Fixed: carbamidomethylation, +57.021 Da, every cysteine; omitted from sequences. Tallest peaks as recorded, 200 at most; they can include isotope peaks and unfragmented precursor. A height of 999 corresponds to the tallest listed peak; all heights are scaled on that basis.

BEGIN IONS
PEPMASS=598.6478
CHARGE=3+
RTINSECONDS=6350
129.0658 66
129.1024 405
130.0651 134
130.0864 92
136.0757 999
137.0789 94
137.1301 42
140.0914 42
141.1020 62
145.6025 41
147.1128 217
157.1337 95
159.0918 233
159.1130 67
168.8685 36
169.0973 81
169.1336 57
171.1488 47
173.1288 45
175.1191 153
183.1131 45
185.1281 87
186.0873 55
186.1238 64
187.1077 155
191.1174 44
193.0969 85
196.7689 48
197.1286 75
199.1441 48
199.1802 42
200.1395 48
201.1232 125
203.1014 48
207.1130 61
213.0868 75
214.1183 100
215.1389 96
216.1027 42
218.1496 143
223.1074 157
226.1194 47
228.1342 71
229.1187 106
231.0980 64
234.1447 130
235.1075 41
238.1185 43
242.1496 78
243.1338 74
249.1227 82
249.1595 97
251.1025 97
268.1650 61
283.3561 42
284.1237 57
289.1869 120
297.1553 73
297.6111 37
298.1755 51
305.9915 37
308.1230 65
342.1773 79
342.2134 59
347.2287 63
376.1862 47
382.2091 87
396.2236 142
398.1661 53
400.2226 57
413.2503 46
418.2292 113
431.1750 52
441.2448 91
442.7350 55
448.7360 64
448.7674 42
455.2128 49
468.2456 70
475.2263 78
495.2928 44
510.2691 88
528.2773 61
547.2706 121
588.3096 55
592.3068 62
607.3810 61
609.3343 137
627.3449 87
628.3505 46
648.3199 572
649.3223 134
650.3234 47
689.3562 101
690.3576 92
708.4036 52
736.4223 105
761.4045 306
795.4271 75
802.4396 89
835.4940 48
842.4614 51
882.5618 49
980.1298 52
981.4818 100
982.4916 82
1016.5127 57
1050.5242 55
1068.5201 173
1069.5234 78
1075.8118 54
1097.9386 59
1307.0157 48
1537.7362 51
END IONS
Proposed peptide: AGVNVSVVSGYLTEEAAK, probability 0.99
Modified residues: none; Formula: C78H128N20O28; Monoisotopic mass: 1792.9207 Da; Precursor error: +0.5 ppm; Intensity explained: 56%; Backbone bonds with an ion: 15 of 17; Protein match: Oxygen-dependent coproporphyrinogen-III oxidase, mitochondrial (cpox, A0A8P4G6V9); Residues: 213-230; Protein's organism: Dicentrarchus labrax
Annotation:
| m/z | ion |
|---|---|
| 136.0757 | Imm-Y |
| 648.3199 | y(6) |
| 129.1024 | y(1)-H2O |
| 761.4045 | y(7) |
| 147.1128 | y(1) |
| 1068.5201 | y(10) |
| 187.1077 | VS internal |
| 218.1496 | y(2) |
| 609.3343 | b(7)-H2O |
| 649.3223 | y(6) isotope |
| 201.1232 | y(2)-NH3 |
| 547.2706 | y(5) |
| 289.1869 | y(3) |
| 418.2292 | y(4) |
| 981.4818 | y(9) |
| 214.1183 | VN internal |
| 215.1389 | LT internal |
| 137.0789 | Imm-Y isotope |
| 130.0864 | y(1)-NH3 |
| 441.2448 | b(5) |
| 510.2691 | b(6)-H2O |
| 627.3449 | b(7) |
| 982.4916 | y(9) isotope |
| 169.0973 | VS-H2O internal |
| 342.1773 | b(4) |
| 1069.5234 | y(10) isotope |
| 213.0868 | TE-H2O internal |
| 197.1286 | LT-H2O internal |
| 228.1342 | b(3) |
| 159.1130 | VS-CO internal |
| 129.0658 | b(2) |
| 308.1230 | SGY internal |
| 186.1238 | VN-CO internal |
| 231.0980 | TE internal |
| 528.2773 | b(6) |
| 1016.5127 | b(11)-NH3 |
| 400.2226 | y(4)-H2O |
| 431.1750 | TEEA internal |
| 708.4036 | b(8)-H2O |
| 199.1441 | VV internal |
| 200.1395 | a(3) |
| 203.1014 | TE-CO internal |
| 650.3234 | y(6) 2nd isotope |
| 171.1488 | VV-CO internal |
| 413.2503 | a(5) |
| 628.3505 | b(7) isotope |

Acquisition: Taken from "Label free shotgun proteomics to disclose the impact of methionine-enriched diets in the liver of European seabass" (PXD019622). The specimen is from Dicentrarchus labrax. Sample details: material: liver; time: 85 days of feeding. Cleavage enzyme: trypsin. Tandem mass spectra were obtained on Q Exactive.